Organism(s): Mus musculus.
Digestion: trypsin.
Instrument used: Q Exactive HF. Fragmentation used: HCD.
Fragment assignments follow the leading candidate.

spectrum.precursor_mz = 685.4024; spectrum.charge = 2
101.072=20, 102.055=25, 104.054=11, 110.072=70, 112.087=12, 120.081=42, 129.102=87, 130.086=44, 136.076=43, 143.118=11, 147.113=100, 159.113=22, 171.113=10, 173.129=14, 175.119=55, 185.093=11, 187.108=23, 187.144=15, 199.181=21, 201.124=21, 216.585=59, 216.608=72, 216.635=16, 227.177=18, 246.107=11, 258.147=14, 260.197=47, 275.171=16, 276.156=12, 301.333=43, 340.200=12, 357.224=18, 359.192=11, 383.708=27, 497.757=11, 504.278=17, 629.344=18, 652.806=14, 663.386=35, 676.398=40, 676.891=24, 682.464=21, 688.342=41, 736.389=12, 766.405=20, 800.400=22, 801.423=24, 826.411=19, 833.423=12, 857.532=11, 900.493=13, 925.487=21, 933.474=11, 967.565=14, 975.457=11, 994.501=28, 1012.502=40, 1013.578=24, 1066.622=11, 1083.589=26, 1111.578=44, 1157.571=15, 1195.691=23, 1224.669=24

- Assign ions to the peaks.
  {"175.119": "y1", "688.342": "y6", "801.423": "y7", "900.493": "y8", "1013.578": "y9", "201.124": "b2", "357.224": "b3", "682.464": "b6", "967.565": "b9", "1195.691": "b11", "340.200": "b3-NH3", "173.129": "a2", "676.398": "precursor-H2O++", "676.891": "precursor-NH3++", "102.055": "immonium E", "104.054": "immonium M", "112.087": "immonium R-NH3"}

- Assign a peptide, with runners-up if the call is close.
  VTRLVLPGMVER
Probability correct: 99%

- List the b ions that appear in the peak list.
  b2, b3, b6, b9 and b11.